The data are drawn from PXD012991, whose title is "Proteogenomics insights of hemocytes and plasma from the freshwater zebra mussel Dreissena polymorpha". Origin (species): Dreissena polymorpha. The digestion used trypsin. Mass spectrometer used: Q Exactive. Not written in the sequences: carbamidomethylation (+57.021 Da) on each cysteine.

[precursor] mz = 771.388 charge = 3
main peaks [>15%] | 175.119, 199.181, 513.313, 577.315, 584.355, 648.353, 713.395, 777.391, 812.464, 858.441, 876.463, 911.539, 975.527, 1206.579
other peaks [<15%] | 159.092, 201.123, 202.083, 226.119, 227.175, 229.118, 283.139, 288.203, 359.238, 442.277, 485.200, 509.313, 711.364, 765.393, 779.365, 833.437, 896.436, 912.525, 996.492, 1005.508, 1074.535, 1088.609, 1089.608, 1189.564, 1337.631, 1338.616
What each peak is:
| m/z | ion |
|---|---|
| 175.119 | y1 |
| 288.203 | y2 |
| 359.238 | y3 |
| 577.315 | y5 |
| 648.353 | y6 |
| 777.391 | y7 |
| 876.463 | y8 |
| 975.527 | y9 |
| 227.175 | b2 |
| 509.313 | b5 |
| 711.364 | b7 |
| 858.441 | b8 |
| 1005.508 | b9 |
| 1206.579 | b11 |
| 1337.631 | b12 |
| 442.277 | y4-CH4SO |
| 513.313 | y5-CH4SO |
| 584.355 | y6-CH4SO |
| 713.395 | y7-CH4SO |
| 812.464 | y8-CH4SO |
| 911.539 | y9-CH4SO |
| 1074.535 | b10-H2O |
| 1189.564 | b11-NH3 |
| 199.181 | a2 |
| 765.393 | p-H2O+++ |
| 201.123 | internal VE-CO |
| 202.083 | internal SN |
| 226.119 | internal PQ |
| 229.118 | internal VE |
| 283.139 | internal GPQ |
Possible sequences:
1. IIGPQSDFFSNMVVEAAM[+15.9949]AIR (confidence 99%)
Matched intensity: 88% | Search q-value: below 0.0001 | Source protein: T-complex protein 1 subunit alpha (DPMN_102628, A0A9D4LJC9) | Protein's organism: Dreissena polymorpha | Observed mass: 2311.142 Da